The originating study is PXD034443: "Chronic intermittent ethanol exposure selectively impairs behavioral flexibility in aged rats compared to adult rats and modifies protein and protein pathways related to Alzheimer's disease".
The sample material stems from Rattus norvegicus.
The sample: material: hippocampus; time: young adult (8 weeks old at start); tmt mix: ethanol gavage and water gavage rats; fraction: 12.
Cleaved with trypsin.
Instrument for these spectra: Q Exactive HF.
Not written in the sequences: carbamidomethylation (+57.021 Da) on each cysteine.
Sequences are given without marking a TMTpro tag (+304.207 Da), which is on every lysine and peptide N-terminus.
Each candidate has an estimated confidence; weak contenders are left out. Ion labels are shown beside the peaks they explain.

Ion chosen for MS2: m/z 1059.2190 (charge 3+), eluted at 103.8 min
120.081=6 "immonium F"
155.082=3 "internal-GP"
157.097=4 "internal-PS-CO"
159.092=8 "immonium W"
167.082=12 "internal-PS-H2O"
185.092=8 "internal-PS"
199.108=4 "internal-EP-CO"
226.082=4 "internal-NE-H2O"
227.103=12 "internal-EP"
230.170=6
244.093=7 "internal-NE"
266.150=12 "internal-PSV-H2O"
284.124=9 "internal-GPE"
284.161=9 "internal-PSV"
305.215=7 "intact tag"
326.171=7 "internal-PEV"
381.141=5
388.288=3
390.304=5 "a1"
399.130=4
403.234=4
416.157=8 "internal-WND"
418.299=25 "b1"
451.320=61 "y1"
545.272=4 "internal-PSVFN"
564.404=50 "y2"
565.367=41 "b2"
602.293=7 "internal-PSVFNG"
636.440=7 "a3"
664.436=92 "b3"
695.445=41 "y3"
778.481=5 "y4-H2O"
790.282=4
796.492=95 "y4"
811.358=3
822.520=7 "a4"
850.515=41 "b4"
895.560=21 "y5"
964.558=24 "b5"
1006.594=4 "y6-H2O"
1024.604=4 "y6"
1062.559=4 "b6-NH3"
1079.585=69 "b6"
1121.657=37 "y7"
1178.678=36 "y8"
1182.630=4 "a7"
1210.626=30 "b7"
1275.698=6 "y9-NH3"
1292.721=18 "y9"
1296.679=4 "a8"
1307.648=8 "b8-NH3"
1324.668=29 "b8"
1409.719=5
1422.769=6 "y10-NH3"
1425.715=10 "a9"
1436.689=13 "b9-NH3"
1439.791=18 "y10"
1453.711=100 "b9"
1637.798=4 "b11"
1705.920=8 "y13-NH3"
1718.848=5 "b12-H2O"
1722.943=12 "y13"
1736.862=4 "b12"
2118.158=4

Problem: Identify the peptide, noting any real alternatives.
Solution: LFVWNDMNEPSVFNGPEVTMLK
Certainty: very high